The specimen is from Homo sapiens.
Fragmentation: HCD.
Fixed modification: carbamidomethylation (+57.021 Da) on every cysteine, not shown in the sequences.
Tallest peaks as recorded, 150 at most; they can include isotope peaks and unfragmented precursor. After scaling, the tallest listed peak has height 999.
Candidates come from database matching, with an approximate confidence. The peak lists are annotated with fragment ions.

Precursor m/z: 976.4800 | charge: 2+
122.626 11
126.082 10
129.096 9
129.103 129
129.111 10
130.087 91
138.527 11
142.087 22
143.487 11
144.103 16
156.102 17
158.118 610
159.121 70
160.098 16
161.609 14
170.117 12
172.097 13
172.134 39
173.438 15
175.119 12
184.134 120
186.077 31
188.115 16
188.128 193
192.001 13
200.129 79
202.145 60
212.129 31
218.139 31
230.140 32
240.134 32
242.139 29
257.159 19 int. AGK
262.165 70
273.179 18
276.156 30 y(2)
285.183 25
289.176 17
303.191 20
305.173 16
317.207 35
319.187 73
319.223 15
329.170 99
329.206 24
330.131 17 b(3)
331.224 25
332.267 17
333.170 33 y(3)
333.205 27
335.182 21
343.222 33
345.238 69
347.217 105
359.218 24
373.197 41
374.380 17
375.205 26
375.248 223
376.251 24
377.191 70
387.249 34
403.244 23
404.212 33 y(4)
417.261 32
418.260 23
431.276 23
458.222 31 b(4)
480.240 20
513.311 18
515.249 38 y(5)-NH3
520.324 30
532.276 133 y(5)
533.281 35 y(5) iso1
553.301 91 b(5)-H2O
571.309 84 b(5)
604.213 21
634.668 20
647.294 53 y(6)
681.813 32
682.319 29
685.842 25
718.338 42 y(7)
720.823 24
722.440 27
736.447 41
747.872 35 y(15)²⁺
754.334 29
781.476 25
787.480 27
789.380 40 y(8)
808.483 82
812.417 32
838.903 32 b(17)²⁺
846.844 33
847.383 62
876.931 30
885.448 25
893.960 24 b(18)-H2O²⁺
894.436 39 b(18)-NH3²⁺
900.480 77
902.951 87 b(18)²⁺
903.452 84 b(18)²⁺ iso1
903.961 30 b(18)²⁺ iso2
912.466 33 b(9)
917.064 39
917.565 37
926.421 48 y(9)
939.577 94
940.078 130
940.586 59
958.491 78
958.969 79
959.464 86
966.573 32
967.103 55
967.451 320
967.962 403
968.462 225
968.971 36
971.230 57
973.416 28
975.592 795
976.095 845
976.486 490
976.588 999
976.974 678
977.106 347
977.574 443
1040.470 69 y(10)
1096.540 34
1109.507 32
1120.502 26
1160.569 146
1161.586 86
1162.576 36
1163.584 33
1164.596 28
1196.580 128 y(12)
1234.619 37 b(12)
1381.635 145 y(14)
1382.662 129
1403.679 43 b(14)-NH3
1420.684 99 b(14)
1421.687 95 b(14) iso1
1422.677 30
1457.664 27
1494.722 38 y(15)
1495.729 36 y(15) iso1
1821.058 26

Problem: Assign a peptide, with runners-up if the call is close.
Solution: EAEKLGQGVNHAADQAGKE, probability 99%

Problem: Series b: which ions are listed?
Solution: b3, b4, b5, b9, b12, b14, b17 and b18.

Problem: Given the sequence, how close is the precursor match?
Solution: The error is +3.0 ppm, given a calculated m/z of 976.4770.